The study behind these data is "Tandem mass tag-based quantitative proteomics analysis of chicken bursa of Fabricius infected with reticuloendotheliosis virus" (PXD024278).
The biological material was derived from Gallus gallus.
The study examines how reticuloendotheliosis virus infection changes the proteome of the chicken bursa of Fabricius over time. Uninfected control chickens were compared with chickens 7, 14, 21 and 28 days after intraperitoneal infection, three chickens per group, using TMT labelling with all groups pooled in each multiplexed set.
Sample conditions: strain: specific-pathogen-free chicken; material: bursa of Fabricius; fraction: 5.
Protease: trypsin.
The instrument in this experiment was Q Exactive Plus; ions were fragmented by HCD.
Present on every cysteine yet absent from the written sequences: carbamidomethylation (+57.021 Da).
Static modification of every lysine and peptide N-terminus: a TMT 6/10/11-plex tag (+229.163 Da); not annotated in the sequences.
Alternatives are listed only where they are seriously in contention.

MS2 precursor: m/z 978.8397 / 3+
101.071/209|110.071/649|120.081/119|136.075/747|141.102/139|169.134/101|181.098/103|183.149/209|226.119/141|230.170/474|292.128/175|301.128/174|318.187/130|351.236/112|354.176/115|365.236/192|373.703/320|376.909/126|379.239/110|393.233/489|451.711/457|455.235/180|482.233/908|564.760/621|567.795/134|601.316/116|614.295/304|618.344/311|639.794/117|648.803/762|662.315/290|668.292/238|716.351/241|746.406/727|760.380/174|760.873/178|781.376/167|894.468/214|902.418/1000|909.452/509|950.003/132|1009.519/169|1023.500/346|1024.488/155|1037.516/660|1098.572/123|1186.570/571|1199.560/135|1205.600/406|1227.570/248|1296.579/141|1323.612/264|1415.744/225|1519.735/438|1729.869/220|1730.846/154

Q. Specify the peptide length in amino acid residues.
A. Its length is 23 residues.

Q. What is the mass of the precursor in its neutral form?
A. 2933.497 Da, found by subtracting 1.00728 from the m/z and multiplying the difference by 3.

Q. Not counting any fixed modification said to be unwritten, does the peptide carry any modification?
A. No modifications to list.

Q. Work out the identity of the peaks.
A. 482.233 = y4, 668.292 = y6 +AD, 781.376 = y7 +L, 894.468 = y8 +L, 1023.500 = y9 +E, 1186.570 = y10 +Y, 1323.612 = y11 +H, 662.315 = y11 2+, 1519.735 = y13 +PV, 760.380 = y13 2+, 1729.869 = y15 +PL, 393.233 = b1 +Y, 618.344 = b3 +PQ, 746.406 = b4 +Q, 909.452 = b5 +Y, 1037.516 = b6 +Q, 1205.600 = b8 +PA, 1415.744 = b10 +PL, 601.316 = b3-NH3, 365.236 = a1, 1009.519 = a6, 226.119 = internal PQ, 292.128 = internal QY, 301.128 = internal HY, 354.176 = internal PQQ, 101.071 = imm. Q, 110.071 = imm. H, 136.075 = imm. Y, 230.170 = whole tag

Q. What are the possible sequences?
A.
#1 YPQQYQPAPLPVHYELLADGYSR	near certain, 99%

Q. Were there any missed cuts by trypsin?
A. Zero missed sites.